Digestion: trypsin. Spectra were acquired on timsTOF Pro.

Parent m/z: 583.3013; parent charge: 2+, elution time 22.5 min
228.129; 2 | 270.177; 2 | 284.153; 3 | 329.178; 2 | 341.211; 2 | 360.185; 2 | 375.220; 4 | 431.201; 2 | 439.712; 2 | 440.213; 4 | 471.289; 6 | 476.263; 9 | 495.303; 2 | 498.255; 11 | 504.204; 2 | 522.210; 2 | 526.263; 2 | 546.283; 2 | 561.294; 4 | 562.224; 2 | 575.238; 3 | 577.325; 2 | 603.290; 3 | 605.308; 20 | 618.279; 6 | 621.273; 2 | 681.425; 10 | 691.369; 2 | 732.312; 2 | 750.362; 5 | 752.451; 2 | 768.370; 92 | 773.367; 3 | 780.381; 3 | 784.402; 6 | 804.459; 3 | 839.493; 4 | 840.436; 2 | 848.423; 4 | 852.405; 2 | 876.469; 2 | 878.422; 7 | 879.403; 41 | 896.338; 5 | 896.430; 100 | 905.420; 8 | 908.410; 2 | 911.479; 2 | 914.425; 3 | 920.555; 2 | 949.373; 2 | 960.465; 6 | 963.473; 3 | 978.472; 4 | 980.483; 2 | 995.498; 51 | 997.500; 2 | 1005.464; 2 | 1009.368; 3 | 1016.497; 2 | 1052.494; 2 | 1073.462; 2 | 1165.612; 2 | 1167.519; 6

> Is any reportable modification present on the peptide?
No, nothing to report.

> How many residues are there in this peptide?
Residues: 10.

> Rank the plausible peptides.
GLVQYETLDK
ID confidence: 99%

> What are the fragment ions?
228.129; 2 unassigned | 270.177; 2 b3 | 284.153; 3 unassigned | 329.178; 2 unassigned | 341.211; 2 unassigned | 360.185; 2 unassigned | 375.220; 4 y3 | 431.201; 2 unassigned | 439.712; 2 y7-H2O(2+) | 440.213; 4 y7-NH3(2+) | 471.289; 6 unassigned | 476.263; 9 y4 | 495.303; 2 unassigned | 498.255; 11 y8(2+) | 504.204; 2 unassigned | 522.210; 2 unassigned | 526.263; 2 unassigned | 546.283; 2 y9-NH3(2+) | 561.294; 4 b5 | 562.224; 2 unassigned | 575.238; 3 unassigned | 577.325; 2 unassigned | 603.290; 3 unassigned | 605.308; 20 y5 | 618.279; 6 unassigned | 621.273; 2 unassigned | 681.425; 10 unassigned | 691.369; 2 unassigned | 732.312; 2 unassigned | 750.362; 5 y6-H2O | 752.451; 2 unassigned | 768.370; 92 y6 | 773.367; 3 b7-H2O | 780.381; 3 unassigned | 784.402; 6 unassigned | 804.459; 3 unassigned | 839.493; 4 unassigned | 840.436; 2 unassigned | 848.423; 4 unassigned | 852.405; 2 unassigned | 876.469; 2 unassigned | 878.422; 7 y7-H2O | 879.403; 41 y7-NH3 | 896.338; 5 unassigned | 896.430; 100 y7 | 905.420; 8 unassigned | 908.410; 2 unassigned | 911.479; 2 unassigned | 914.425; 3 unassigned | 920.555; 2 unassigned | 949.373; 2 unassigned | 960.465; 6 unassigned | 963.473; 3 unassigned | 978.472; 4 y8-NH3 | 980.483; 2 unassigned | 995.498; 51 y8 | 997.500; 2 unassigned | 1005.464; 2 unassigned | 1009.368; 3 unassigned | 1016.497; 2 unassigned | 1052.494; 2 unassigned | 1073.462; 2 unassigned | 1165.612; 2 unassigned | 1167.519; 6 unassigned

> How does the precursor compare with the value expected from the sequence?
Referenced to the computed m/z of 583.3086, the error is -12.5 ppm.